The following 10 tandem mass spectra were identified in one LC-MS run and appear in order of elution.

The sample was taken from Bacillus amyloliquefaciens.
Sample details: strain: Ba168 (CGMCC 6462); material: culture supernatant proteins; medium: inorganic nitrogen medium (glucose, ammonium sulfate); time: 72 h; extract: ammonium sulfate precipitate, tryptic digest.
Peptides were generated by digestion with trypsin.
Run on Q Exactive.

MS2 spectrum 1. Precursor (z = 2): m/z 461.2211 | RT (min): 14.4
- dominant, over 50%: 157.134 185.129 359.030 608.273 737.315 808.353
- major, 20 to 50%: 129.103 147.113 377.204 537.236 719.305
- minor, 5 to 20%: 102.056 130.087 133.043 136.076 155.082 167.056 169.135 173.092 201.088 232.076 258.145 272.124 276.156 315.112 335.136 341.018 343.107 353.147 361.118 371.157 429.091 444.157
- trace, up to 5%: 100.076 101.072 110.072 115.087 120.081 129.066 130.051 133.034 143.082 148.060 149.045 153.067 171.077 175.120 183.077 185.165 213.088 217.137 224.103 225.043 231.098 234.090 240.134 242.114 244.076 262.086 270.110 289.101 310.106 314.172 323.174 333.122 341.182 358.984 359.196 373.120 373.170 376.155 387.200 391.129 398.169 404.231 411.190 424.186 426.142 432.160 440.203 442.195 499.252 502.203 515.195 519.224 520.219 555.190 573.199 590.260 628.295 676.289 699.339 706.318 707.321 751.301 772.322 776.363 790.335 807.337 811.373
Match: LAEAC[Carbamidomethyl]TEK
Probability correct: 99%
Precursor error: +0.3 ppm
Bonds covered: 7 of 7
Neutral mass: 920.428 Da
Peak annotations:
imm(E) 102.056
y1-H2O 129.103
y1-NH3 130.087
imm(C(cam)) 133.043
y1 147.113
a2 157.134
internal-AE-CO 173.092
internal-AE-H2O 183.077
b2 185.129
internal-AE 201.088
internal-TE-H2O 213.088
internal-TE 231.098
internal-AC[Carbamidomethyl] 232.076
internal-C[Carbamidomethyl]T-CO 234.090
internal-C[Carbamidomethyl]T-H2O 244.076
y2-H2O 258.145
internal-C[Carbamidomethyl]T 262.086
internal-AEA 272.124
y2 276.156
b3 314.172
internal-AC[Carbamidomethyl]T-H2O 315.112
internal-AC[Carbamidomethyl]T 333.122
internal-EAC[Carbamidomethyl]-H2O 343.107
y3-H2O 359.196
internal-EAC[Carbamidomethyl] 361.118
internal-C[Carbamidomethyl]TE-H2O 373.120
y3 377.204
internal-C[Carbamidomethyl]TE 391.129
y4-H2O 519.224
y4 537.236
y5-H2O 590.260
y5 608.273
y6-H2O 719.305
y6 737.315
y7-H2O 790.335
y7 808.353

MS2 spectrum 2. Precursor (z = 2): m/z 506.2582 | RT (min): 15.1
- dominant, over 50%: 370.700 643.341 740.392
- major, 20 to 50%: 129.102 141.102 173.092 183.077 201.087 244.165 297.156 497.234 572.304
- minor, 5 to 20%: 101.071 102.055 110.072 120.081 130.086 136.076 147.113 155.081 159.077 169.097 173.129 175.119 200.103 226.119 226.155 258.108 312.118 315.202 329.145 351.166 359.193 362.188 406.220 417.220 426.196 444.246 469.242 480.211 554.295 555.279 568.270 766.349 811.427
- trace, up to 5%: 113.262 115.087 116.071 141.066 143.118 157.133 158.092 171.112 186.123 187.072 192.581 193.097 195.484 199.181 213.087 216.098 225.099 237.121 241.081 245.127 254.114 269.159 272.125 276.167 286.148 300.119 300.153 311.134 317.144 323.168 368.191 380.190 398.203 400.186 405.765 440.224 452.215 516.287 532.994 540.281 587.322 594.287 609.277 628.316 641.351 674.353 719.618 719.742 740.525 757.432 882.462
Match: EAAPAQEAPK
Probability correct: 99%
Precursor error: -1.4 ppm
Bonds covered: 9 of 9
Neutral mass: 1010.502 Da
Peak annotations:
imm(Q) 101.071
a1 102.055
y1-H2O 129.102
y1-NH3 130.086
internal-AP-CO 141.102
y1 147.113
internal-AP 169.097
a2 173.092
b2-H2O 183.077
internal-AQ 200.103
b2 201.087
y2-H2O 226.155
y2 244.165
b3-H2O 254.114
internal-QE 258.108
b3 272.125
internal-PAQ 297.156
internal-AQE-H2O 311.134
y3 315.202
internal-AQE 329.145
b4-H2O 351.166
y7-NH3^2+ 362.188
internal-APAQ 368.191
y7^2+ 370.700
y8^2+ 406.220
internal-PAQE 426.196
y4 444.246
internal-PAQEA 497.234
a6 540.281
y5-H2O 554.295
y5-NH3 555.279
b6 568.270
y5 572.304
internal-PAQEAP 594.287
y6 643.341
y7 740.392
y8 811.427
y9 882.462

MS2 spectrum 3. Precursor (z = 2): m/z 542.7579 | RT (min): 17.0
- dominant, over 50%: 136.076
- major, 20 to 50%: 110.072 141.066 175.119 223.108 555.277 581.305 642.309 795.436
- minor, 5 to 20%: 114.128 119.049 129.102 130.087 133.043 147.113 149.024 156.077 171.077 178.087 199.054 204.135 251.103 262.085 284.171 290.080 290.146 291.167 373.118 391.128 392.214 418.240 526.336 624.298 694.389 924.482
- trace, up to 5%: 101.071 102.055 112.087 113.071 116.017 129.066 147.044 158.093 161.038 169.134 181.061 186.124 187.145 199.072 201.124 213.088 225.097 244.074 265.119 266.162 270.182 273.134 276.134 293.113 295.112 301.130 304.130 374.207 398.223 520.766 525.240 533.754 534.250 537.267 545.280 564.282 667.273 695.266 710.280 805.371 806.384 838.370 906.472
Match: C[Carbamidomethyl]ETIYKDR
Probability correct: 99%
Precursor error: -0.6 ppm
Bonds covered: 7 of 7
Neutral mass: 1083.501 Da
Peak annotations:
imm(E) 102.055
imm(R-NH3) 112.087
a1 133.043
imm(Y) 136.076
y1-NH3 158.093
y1 175.119
a2 262.085
b2 290.080
y2 290.146
b3-H2O 373.118
b3 391.128
y6^2+ 398.223
y3 418.240
parent-H2O^2+ 533.754
parent-NH3^2+ 534.250
y4-NH3 564.282
y4 581.305
b5 667.273
y5 694.389
y6 795.436
y7-H2O 906.472
y7 924.482

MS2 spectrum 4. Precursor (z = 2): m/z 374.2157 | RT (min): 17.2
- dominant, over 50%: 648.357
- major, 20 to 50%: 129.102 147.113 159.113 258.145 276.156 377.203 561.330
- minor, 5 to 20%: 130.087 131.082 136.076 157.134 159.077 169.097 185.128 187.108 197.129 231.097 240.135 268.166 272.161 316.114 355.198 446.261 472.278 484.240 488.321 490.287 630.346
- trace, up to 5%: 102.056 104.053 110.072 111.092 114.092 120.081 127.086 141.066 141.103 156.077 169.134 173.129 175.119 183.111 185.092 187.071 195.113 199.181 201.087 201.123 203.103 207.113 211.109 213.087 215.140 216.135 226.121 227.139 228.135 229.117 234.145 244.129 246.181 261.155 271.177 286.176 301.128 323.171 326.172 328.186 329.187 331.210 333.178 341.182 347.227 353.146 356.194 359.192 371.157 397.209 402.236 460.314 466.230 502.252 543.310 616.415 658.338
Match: VSALTEK
Probability correct: 99%
Precursor error: -0.8 ppm
Bonds covered: 6 of 6
Neutral mass: 746.417 Da
Peak annotations:
imm(E) 102.056
y1-H2O 129.102
y1-NH3 130.087
internal-SA-CO 131.082
internal-SA-H2O 141.066
y1 147.113
internal-AL-CO 157.134
internal-SA 159.077
a2 159.113
b2-H2O 169.097
internal-AL 185.128
b2 187.108
internal-LT-H2O 197.129
internal-TE-CO 203.103
internal-TE-H2O 213.087
internal-LT 215.140
internal-TE 231.097
b3-H2O 240.135
b3 258.145
internal-ALT-H2O 268.166
y5-H2O^2+ 272.161
y2 276.156
internal-ALT 286.176
y3-H2O 359.192
y3 377.203
b5 472.278
y4 490.287
y5-H2O 543.310
y5 561.330
y6-H2O 630.346
y6 648.357

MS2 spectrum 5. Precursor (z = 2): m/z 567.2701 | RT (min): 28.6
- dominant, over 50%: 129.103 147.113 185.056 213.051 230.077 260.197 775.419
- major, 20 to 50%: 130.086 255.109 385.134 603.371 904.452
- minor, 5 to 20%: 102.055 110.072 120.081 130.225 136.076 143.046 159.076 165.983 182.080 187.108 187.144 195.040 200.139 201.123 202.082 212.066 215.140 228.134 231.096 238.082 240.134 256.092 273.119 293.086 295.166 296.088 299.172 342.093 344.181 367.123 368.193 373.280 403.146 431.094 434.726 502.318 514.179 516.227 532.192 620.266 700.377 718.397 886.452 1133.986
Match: DNEGDTEIIK
Probability correct: 99%
Precursor error: +0.7 ppm
Bonds covered: 7 of 9
Neutral mass: 1132.526 Da
Peak annotations:
imm(E) 102.055
y1-H2O 129.103
y1-NH3 130.086
y1 147.113
a2 202.082
b2-H2O 212.066
b2-NH3 213.051
b2 230.077
internal-TE 231.096
y2 260.197
b3-NH3 342.093
internal-TEI 344.181
y3 373.280
internal-EGDT 403.146
y5 603.371
y6 718.397
y7 775.419
y8-H2O 886.452

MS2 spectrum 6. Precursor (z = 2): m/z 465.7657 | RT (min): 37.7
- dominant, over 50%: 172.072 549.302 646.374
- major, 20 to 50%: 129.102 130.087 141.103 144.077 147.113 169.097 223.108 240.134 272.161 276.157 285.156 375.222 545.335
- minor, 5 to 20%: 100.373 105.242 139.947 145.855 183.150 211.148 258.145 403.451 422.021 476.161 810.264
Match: NGLTGIVEK
Probability correct: 99%
Precursor error: -1.4 ppm
Bonds covered: 6 of 8
Neutral mass: 929.517 Da
Peak annotations:
y1-H2O 129.102
y1-NH3 130.087
a2 144.077
y1 147.113
b2 172.072
y2-H2O 258.145
internal-GLT 272.161
y2 276.157
b3 285.156
y3 375.222
y5 545.335
y6 646.374

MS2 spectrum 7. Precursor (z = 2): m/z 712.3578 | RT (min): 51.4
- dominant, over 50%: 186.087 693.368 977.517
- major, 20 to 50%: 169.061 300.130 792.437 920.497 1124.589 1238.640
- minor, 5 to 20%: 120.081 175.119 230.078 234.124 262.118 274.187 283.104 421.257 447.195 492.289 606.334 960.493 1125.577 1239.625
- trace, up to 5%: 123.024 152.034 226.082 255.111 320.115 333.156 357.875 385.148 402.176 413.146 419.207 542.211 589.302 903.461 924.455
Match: GQNFGQVSNAFVR
Probability correct: 99%
Precursor error: +0.4 ppm
Bonds covered: 11 of 12
Neutral mass: 1422.701 Da
Peak annotations:
imm(F) 120.081
b2-NH3 169.061
y1 175.119
b2 186.087
internal-NF-CO 234.124
internal-NF 262.118
y2 274.187
b3-NH3 283.104
b3 300.130
internal-FGQ 333.156
a4 419.207
y3 421.257
b4 447.195
y4 492.289
y5 606.334
y6 693.368
y7 792.437
y8-NH3 903.461
y8 920.497
y9-NH3 960.493
y9 977.517
y10 1124.589
y11 1238.640

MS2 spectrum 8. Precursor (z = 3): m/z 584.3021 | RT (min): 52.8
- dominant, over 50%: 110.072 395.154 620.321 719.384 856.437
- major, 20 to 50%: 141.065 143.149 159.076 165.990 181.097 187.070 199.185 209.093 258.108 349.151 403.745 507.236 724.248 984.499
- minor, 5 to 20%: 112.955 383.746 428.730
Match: EPADAALVQHVITAC[Carbamidomethyl]R
Probability correct: 90%
Precursor error: +0.7 ppm
Bonds covered: 5 of 15
Neutral mass: 1749.884 Da
Peak annotations:
imm(H) 110.072
internal-AD-CO 159.076
internal-AD 187.070
b2-H2O 209.093
internal-ADA 258.108
b4-H2O 395.154
y7^2+ 428.730
y4 507.236
y5 620.321
y6 719.384
y7 856.437
y8 984.499

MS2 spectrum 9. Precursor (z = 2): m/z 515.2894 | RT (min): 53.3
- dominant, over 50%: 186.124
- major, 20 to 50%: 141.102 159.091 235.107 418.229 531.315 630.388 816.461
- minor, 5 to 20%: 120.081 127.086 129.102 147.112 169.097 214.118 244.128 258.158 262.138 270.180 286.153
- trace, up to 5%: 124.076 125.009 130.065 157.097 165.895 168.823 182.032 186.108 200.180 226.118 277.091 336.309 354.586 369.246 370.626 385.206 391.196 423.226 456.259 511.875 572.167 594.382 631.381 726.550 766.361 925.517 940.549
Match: NVWVIGVDK
Probability correct: 99%
Precursor error: -1.2 ppm
Bonds covered: 6 of 8
Neutral mass: 1028.564 Da
Peak annotations:
y1-H2O 129.102
y1 147.112
internal-GV 157.097
imm(W) 159.091
a2 186.124
b2 214.118
y2-H2O 244.128
internal-VW-CO 258.158
y2 262.138
internal-VIG 270.180
internal-VW 286.153
internal-IGVD 385.206
y4 418.229
internal-WVIG 456.259
y5 531.315
y6 630.388
y7 816.461

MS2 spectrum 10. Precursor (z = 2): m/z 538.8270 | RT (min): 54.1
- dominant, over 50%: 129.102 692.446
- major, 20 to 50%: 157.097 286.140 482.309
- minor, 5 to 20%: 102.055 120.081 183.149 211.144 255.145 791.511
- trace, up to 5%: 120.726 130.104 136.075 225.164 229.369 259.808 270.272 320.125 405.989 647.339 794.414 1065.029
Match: GVEVPLPLPR
Probability correct: 90%
Precursor error: +0.4 ppm
Bonds covered: 4 of 9
Neutral mass: 1075.639 Da
Peak annotations:
imm(E) 102.055
a2 129.102
a2 M+1 130.104
b2 157.097
internal-PL-CO 183.149
internal-PL 211.144
y2-NH3 255.145
b3 286.140
y4 482.309
y6 692.446
y7 791.511